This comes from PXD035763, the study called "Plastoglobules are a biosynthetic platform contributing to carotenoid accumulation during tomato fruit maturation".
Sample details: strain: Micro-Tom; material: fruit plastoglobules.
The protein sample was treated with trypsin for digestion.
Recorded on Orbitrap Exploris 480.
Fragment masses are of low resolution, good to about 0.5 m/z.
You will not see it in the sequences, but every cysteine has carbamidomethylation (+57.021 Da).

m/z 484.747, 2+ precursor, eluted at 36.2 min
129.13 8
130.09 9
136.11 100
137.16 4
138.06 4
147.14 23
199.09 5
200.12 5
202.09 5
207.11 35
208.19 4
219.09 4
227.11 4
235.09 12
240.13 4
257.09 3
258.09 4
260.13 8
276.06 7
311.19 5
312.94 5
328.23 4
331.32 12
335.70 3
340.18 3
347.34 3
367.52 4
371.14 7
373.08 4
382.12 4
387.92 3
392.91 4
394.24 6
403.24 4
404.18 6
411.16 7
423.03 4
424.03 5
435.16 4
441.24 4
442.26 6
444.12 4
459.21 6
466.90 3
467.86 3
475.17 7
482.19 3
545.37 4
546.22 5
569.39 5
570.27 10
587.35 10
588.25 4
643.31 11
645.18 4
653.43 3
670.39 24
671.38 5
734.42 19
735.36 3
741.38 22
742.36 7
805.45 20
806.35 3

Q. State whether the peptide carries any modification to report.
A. Yes. To be listed: oxidation on M3.

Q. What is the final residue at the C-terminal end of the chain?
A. Lysine, K.

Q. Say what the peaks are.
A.
147.14: y1 +K
260.13: y2 +L
331.32: y3 +A
459.21: y4 +Q
587.35: y5 +Q
734.42: y6 +M[+15.9949]
805.45: y7 +A
235.09: b2 +YA
382.12: b3 +M[+15.9949]
129.13: y1-H2O
130.09: y1-NH3
442.26: y4-NH3
569.39: y5-H2O
570.27: y5-NH3
207.11: a2
482.19: a4
588.25: y5 13C
735.36: y6 13C
806.35: y7 13C

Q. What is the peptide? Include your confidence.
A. {"YAM[+15.9949]QQALK": "99%"}

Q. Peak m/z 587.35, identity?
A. The peak at m/z 587.35 belongs to y5, i.e. the last 5 residues (QQALK), charge 1+.

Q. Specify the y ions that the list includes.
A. y1, y2, y3, y4, y5, y6 and y7.